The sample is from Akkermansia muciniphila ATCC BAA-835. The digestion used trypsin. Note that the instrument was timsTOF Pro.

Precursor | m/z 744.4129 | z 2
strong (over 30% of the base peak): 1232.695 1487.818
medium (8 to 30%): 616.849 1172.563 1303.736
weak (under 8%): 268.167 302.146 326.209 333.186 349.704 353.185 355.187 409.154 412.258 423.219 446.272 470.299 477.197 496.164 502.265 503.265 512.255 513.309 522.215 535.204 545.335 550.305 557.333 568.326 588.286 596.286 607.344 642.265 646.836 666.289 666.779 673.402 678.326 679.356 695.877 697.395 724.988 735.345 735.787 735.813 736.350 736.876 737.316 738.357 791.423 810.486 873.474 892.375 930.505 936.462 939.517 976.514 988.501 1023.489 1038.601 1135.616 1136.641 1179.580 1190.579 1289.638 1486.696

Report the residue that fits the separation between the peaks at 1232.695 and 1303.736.
The match is alanine (A): gap 71.041, residue mass 71.037.

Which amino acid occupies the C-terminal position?
R = arginine.

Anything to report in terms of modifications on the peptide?
No, nothing to report.

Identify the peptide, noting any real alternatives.
1. PSAPPVELPSPAVAR: 0.99

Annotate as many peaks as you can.
internal PAV at 268.167; b(4) at 353.185; internal PPVE at 423.219; y(5) at 513.309; y(11) 2+ at 568.326; y(12) 2+ at 616.849; y(14) 2+ at 695.877; y(7) at 697.395; b(8) at 791.423; y(8) at 810.486; y(9) at 939.517; y(10) at 1038.601; y(12) at 1232.695; y(13) at 1303.736; parent at 1487.818

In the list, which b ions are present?
b4 and b8.

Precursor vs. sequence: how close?
Calc. m/z 744.4145, error -2.1 ppm.